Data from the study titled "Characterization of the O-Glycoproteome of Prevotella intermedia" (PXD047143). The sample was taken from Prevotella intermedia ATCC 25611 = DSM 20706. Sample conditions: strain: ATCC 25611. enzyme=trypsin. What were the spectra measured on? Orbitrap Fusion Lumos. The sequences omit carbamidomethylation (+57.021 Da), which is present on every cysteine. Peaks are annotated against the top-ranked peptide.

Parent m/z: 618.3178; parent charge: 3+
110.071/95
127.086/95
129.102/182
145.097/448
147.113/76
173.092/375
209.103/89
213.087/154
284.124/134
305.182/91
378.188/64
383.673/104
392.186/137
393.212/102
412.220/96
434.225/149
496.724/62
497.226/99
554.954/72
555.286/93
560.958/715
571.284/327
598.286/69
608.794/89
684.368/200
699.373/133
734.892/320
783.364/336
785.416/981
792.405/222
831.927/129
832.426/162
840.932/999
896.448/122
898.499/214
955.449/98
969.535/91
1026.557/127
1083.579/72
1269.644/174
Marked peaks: y1 +K at 147.113, y3 +GT at 305.182, y4 +E at 434.225, y5 +H at 571.284, y6 +L at 684.368, y7 +T at 785.416, y7 2+ at 393.212, y8 +I at 898.499, y9 +A at 969.535, y10 +N at 1083.579, y12 +GE at 1269.644, y13 2+ +K at 699.373, y14 2+ +A at 734.892, y15 2+ +D at 792.405, y16 2+ +P at 840.932, y16 3+ at 560.958, b2 +AT at 173.092, b10 at 955.449, y1-H2O at 129.102, y4-NH3 2+ at 209.103, y16-H2O 2+ at 831.927, y16-NH3 2+ at 832.426, a2 at 145.097, int(PD) at 213.087, int(PDA) at 284.124, int(PDAK) at 412.220, int(PDAKGE) at 598.286, imm. H at 110.071
First choice: ATPDAKGENAITLHEGTK
Match confidence: very strong, 99%
Mods: none
Precursor mass error: -0.6 ppm
Matched intensity: 83%
Bonds covered: 14 of 17
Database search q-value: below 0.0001
Precursor neutral mass: 1851.932 Da